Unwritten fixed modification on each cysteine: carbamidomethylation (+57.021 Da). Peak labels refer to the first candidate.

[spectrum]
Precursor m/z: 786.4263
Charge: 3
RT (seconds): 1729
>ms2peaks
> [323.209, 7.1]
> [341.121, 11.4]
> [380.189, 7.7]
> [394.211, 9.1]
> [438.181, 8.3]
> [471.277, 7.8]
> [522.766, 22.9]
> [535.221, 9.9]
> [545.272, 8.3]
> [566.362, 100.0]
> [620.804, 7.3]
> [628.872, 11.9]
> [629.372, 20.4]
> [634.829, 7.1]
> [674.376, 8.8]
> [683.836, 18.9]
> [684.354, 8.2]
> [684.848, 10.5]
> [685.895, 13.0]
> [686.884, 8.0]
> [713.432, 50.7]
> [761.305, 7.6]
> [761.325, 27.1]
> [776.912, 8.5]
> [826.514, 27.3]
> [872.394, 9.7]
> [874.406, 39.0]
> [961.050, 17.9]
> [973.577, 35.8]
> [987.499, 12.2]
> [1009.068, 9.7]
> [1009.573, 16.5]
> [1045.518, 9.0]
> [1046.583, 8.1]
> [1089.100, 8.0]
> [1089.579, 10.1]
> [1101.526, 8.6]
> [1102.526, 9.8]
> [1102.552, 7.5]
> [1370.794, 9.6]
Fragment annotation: y4-NH3 at 471.277, b9 2+ at 522.766, y12 2+ at 685.895, b7 at 874.406, b8 at 987.499, y12 at 1370.794
Ranking:
#1 HTMVIEYIGTIIRNEVANRK: 60%
Measured neutral mass: 2356.257 Da

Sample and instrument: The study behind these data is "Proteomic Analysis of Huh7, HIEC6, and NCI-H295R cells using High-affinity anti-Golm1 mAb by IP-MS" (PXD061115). Species sampled: Homo sapiens. Recorded for this sample: strain: NCI-H295R; treatment: control IgG pull-down; extract: immunoprecipitation. Cleaved with trypsin. MS used: Bruker Daltonics timsTOF series.